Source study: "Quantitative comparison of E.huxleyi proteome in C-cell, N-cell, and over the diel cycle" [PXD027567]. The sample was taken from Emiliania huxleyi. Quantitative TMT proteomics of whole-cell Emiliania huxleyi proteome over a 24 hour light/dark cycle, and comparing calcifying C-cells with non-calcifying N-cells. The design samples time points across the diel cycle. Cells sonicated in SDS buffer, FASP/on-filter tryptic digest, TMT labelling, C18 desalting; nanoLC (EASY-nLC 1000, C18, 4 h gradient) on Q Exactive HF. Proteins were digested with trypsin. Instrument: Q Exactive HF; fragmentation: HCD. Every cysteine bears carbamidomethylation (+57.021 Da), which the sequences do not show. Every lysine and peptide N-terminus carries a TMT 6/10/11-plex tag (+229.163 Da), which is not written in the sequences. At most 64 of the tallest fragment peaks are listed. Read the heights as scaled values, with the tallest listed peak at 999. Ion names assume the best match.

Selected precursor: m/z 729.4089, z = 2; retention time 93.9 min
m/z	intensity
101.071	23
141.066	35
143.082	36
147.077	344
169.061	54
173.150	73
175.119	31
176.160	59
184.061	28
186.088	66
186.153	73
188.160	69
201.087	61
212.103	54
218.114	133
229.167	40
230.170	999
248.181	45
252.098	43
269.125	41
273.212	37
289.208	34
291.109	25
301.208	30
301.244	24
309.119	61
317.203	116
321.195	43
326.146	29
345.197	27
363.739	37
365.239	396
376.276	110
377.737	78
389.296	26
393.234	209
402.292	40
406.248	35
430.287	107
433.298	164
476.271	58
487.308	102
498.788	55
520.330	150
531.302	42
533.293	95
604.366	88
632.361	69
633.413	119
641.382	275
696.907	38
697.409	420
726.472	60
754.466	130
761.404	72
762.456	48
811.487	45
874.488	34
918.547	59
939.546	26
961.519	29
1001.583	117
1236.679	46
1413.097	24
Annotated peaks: 230.170 tag ion, 365.239 a1, 376.276 y1, 393.234 b1, 433.298 y2, 476.271 b2-CH4SO, 520.330 y3, 533.293 y8(2+), 632.361 b4-CH4SO, 633.413 y4, 697.409 parent-CH4SO(2+), 761.404 b5-CH4SO, 762.456 y5, 874.488 b6-CH4SO, 918.547 y7, 961.519 b7-CH4SO, 1001.583 y8-CH4SO
Proposed peptide: YM[+15.9949]GVELSGK [99%]
Theoretical neutral mass: 1456.8001 Da
Error: +2.1 ppm
Bonds covered: 7 of 8
Observed mass: 1456.803 Da
Stretches of unproven order: G3-V4